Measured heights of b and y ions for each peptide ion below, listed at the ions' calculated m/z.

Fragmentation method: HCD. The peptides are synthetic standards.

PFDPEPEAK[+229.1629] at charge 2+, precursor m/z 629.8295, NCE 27
245.128 160 b2
337.208 340 y4++
360.155 939 b3
376.276 130 y1
401.729 20 y5++
447.313 130 y2
450.255 330 y6++
457.208 40 b4
507.769 210 y7++
576.355 40 y3
581.303 20 y8++
586.251 300 b5
673.408 999 y4
802.451 60 y5
812.346 10 b7
899.504 679 y6
1014.531 160 y7
1161.599 10 y8

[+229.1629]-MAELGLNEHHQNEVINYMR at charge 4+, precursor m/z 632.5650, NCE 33
175.119 130 y1
306.159 80 y2
361.211 110 b1
432.248 220 b2
469.223 200 y3
497.252 90 b11+++
535.266 420 b12+++
561.290 979 b3
578.281 709 b13+++
583.266 859 y4
612.816 90 b9++
652.314 110 y10++
674.374 180 b4
681.345 230 b10++
696.350 999 y5
720.844 120 y11++
731.396 799 b5
745.375 120 b11++
785.365 40 y12++
795.418 250 y6
802.396 200 b12++
842.386 190 y13++
844.480 100 b6
866.917 460 b13++
898.928 60 y14++
916.452 180 b14++
924.461 90 y7
927.439 160 y15++
958.523 50 b7
1038.504 90 y8
1087.566 80 b8
1166.562 110 y9
1224.624 70 b9
1303.621 70 y10

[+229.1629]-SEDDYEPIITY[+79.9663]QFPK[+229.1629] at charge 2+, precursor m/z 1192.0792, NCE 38
317.202 90 b1
376.276 170 y1
446.245 100 b2
473.328 999 y2
561.272 250 b3
620.397 180 y3
676.299 559 b4
748.456 60 y4
839.362 160 b5
968.405 440 b6
991.485 30 y5
1065.457 90 b7
1092.533 70 y6
1178.542 150 b8
1205.617 30 y7
1291.625 60 b9
1392.673 20 b10
1415.754 40 y9

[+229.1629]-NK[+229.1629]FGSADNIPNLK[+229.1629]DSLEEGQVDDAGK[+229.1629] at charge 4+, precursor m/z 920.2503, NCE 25
433.297 200 y2
504.334 200 y3
589.832 400 b7++
619.361 200 y4
646.854 200 b8++
703.396 999 b9++
734.388 400 y5
734.754 200 b14+++
887.488 200 b18+++
949.181 400 b20+++
982.204 400 b21+++
1020.547 200 b22+++
1058.889 200 b23+++
1137.105 599 y17++

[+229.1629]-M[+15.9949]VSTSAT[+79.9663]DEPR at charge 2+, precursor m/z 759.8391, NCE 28
175.119 60 y1
272.172 999 y2
377.206 90 b1
401.214 340 y3
516.241 230 y4
664.354 40 b4
1118.464 60 b8
1247.506 90 b9

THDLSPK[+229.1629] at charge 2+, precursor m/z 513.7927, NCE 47
239.114 819 b2
354.141 410 b3
376.276 440 y1
467.225 20 b4
473.328 999 y2
560.361 290 y3
673.445 120 y4
788.472 120 y5

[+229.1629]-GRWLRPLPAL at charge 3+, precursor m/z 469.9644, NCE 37
132.102 940 y1
203.139 235 y2
222.150 999 b2++
300.192 940 y3
315.190 118 b3++
371.732 588 b4++
443.293 118 b2
449.782 411 b5++
498.309 294 b6++
510.329 118 y5
554.851 411 b7++
603.377 294 b8++
638.896 352 b9++
666.430 176 y6
779.514 176 y7
965.593 235 y8

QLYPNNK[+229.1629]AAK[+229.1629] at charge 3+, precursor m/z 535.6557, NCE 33
242.150 100 b2
376.276 130 y1
405.213 80 b3
438.308 30 y4++
447.313 70 y2
495.329 70 y5++
518.350 80 y3
552.351 100 y6++
600.877 999 y7++
682.409 400 y8++
738.951 30 y9++

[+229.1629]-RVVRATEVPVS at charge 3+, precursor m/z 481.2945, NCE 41
106.050 60 y1
302.171 10 y3
370.758 10 b4++
386.271 10 b1
456.801 30 b6++
521.322 999 b7++
570.856 230 b8++
619.383 40 b9++

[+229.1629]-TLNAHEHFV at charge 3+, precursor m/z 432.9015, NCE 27
118.086 140 y1
265.155 190 y2
331.218 50 b1
334.661 60 y5++
370.180 30 y6++
383.724 390 b5++
402.214 20 y3
444.302 110 b2
448.245 300 b6++
516.775 999 b7++
531.256 40 y4
558.345 140 b3
590.309 110 b8++
629.382 100 b4
668.315 40 y5
739.352 10 y6
766.441 40 b5
895.484 110 b6

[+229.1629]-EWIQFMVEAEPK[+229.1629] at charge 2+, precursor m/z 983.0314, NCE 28
359.213 130 b1
376.276 100 y1
473.328 999 y2
545.292 200 b2
658.376 220 b3
673.408 130 y4
786.435 110 b4
802.451 130 y5
901.519 120 y6
933.503 120 b5
1032.560 80 y7
1064.544 190 b6
1163.612 90 b7
1179.628 120 y8
1292.655 140 b8
1307.687 110 y9
1363.692 120 b9
1492.734 270 b10

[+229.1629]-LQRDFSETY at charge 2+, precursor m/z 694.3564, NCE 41
182.081 708 y1
283.129 333 y2
343.254 624 b1
371.724 999 b4++
445.258 83 b5++
471.313 624 b2
488.774 187 b6++
553.296 354 b7++
603.819 104 b8++
627.414 83 b3
742.441 125 b4
889.509 42 b5
917.400 62 y7
976.541 62 b6
1045.458 62 y8
1105.584 83 b7

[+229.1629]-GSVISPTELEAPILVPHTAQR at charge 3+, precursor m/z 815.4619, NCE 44
175.119 250 y1
287.192 60 b1
303.178 40 y2
306.664 30 y5++
374.224 360 b2
461.267 10 y8++
473.292 879 b3
475.262 120 y4
586.376 869 b4
612.321 60 y5
673.408 999 b5
709.374 549 y6
808.442 140 y7
871.509 150 b7
921.526 140 y8
1000.551 340 b8
1034.611 50 y9
1113.635 70 b9
1131.663 290 y10
1202.700 60 y11
1242.678 50 b10
1313.715 30 b11
1331.743 30 y12

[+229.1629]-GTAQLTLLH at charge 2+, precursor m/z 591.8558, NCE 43
156.077 999 y1
242.150 10 y4++
269.161 100 y2
287.192 40 b1
388.239 150 b2
459.276 390 b3
587.335 999 b4
700.419 460 b5
801.467 370 b6
914.551 40 b7